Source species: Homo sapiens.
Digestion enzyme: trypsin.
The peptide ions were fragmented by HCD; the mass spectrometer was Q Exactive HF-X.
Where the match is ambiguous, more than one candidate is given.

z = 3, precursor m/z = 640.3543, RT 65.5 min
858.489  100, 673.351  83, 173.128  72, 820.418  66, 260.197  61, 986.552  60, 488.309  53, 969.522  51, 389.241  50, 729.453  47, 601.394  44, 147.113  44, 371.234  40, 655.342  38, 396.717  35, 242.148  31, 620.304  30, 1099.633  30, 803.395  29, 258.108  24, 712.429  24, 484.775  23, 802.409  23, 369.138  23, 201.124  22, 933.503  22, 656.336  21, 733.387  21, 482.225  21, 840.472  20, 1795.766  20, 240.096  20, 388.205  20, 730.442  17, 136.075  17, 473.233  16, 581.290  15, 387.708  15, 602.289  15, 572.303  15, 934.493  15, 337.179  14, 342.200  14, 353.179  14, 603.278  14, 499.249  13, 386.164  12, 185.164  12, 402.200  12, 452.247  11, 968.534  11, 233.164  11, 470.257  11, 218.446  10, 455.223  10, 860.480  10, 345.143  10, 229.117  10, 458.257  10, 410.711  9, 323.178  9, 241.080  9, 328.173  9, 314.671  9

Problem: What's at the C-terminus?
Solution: That is lysine (K).

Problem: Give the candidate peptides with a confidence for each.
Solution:
#1 SLKENTFLQEQLVELK, very high

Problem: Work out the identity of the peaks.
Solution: {"y1": 147.113, "y2": 260.197, "y3": 389.241, "y4": 488.309, "y5": 601.394, "y6": 729.453, "y7": 858.489, "y8": 986.552, "y9": 1099.633, "b2": 201.124, "b4": 458.257, "b5": 572.303, "b6": 673.351, "b6++": 337.179, "b7": 820.418, "b7++": 410.711, "b8": 933.503, "y6-NH3": 712.429, "y8-H2O": 968.534, "y8-NH3": 969.522, "y8-H2O++": 484.775, "b6-H2O": 655.342, "b6-H2O++": 328.173, "b7-H2O": 802.409, "b7-NH3": 803.395, "b7-NH3++": 402.200, "a2": 173.128, "internal VE": 229.117, "internal QE-H2O": 240.096, "internal LQ": 242.148, "internal QE": 258.108, "internal LVE": 342.200, "internal ENT": 345.143, "internal QEQ": 386.164, "internal EQLV": 470.257, "internal KENT": 473.233, "internal LQEQ": 499.249}

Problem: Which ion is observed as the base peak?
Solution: The ion y7 gives the peak at m/z 858.489; it corresponds to the last 7 residues (EQLVELK), charge 1+.